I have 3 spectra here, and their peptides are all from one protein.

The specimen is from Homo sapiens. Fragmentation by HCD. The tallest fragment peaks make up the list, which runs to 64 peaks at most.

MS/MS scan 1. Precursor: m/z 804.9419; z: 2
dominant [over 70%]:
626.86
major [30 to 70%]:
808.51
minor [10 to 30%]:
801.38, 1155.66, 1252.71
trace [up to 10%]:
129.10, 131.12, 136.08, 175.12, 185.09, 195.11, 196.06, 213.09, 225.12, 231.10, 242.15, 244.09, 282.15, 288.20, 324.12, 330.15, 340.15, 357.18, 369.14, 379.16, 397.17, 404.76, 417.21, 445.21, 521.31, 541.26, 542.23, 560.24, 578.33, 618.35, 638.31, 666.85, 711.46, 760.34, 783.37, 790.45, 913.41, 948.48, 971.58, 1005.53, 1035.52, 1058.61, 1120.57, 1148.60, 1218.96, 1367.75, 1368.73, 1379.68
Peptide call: LQDPPSYPPVQVIR [high]
Assigned peaks: 175.12: y1 +R, 288.20: y2 +I, 711.46: y6, 808.51: y7 +P, 404.76: y7++, 971.58: y8 +Y, 1058.61: y9 +S, 1155.66: y10 +P, 578.33: y10++, 1252.71: y11 +P, 626.86: y11++, 1367.75: y12 +D, 242.15: b2 +LQ, 357.18: b3 +D, 638.31: b6 +PPS, 801.38: b7 +Y, 618.35: y11-NH3++, 225.12: b2-NH3, 340.15: b3-NH3, 783.37: b7-H2O, 185.09: internal-PS, 195.11: internal-PP, 213.09: internal-DP, 244.09: internal-QD, 282.15: internal-PPS, 397.17: internal-DPPS, 445.21: internal-PPSY, 521.31: internal-PPVQV, 136.08: imm Y

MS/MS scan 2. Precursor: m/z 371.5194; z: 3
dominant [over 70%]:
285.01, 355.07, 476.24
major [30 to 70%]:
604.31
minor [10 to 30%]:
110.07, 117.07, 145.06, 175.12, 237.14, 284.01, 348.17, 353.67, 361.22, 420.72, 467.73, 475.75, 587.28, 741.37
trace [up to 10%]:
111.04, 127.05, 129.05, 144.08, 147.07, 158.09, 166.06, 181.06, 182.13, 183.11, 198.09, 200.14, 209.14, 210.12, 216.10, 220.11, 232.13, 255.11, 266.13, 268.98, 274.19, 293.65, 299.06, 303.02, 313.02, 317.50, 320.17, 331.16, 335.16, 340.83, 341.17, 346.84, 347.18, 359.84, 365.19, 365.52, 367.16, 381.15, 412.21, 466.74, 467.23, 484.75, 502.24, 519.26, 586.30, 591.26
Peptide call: GSQVHQDSVR [high]
Assigned peaks: 175.12: y1 +R, 274.19: y2 +V, 361.22: y3 +S, 604.31: y5 +QD, 741.37: y6 +H, 420.72: y7++ +V, 484.75: y8++ +Q, 145.06: b2 +GS, 158.09: y1-NH3, 586.30: y5-H2O, 587.28: y5-NH3, 293.65: y5-H2O++, 412.21: y7-NH3++, 475.75: y8-H2O++, 519.26: y9-H2O++, 127.05: b2-H2O, 255.11: b3-H2O, 117.07: a2, 365.52: prec-H2O+++, 198.09: internal-SQ-H2O, 209.14: internal-VH-CO, 216.10: internal-SQ, 237.14: internal-VH, 266.13: internal-HQ, 365.19: internal-QVH, 381.15: internal-HQD, 110.07: imm H

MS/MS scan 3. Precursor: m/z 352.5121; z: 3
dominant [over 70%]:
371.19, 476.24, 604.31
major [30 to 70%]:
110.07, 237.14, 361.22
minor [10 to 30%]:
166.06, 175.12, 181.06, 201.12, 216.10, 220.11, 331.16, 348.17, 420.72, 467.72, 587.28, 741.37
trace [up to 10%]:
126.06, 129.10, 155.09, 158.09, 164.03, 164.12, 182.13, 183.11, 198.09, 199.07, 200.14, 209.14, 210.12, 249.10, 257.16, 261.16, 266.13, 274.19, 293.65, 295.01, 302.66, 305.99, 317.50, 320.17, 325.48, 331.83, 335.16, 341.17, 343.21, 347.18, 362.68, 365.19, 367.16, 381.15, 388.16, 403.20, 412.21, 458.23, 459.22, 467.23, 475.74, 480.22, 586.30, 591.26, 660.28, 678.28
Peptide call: SQVHQDSVR [high]
Assigned peaks: 175.12: y1 +R, 274.19: y2 +V, 361.22: y3 +S, 476.24: y4 +D, 604.31: y5 +Q, 302.66: y5++, 741.37: y6 +H, 371.19: y6++, 420.72: y7++ +V, 216.10: b2 +SQ, 158.09: y1-NH3, 257.16: y2-NH3, 343.21: y3-H2O, 458.23: y4-H2O, 459.22: y4-NH3, 586.30: y5-H2O, 587.28: y5-NH3, 293.65: y5-H2O++, 362.68: y6-NH3++, 412.21: y7-NH3++, 475.74: y8-H2O++, 198.09: b2-H2O, 199.07: b2-NH3, 678.28: b6-NH3, 209.14: internal-VH-CO, 237.14: internal-VH, 266.13: internal-HQ, 365.19: internal-QVH, 381.15: internal-HQD, 480.22: internal-VHQD, 110.07: imm H

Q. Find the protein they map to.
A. Transmembrane protein 44 (TMEM44, Q2T9K0).

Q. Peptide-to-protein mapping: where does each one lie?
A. LQDPPSYPPVQVIR (407-420), GSQVHQDSVR (458-467), SQVHQDSVR (459-467).

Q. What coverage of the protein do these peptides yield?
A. The covered part amounts to 24 of 475 residues (5%).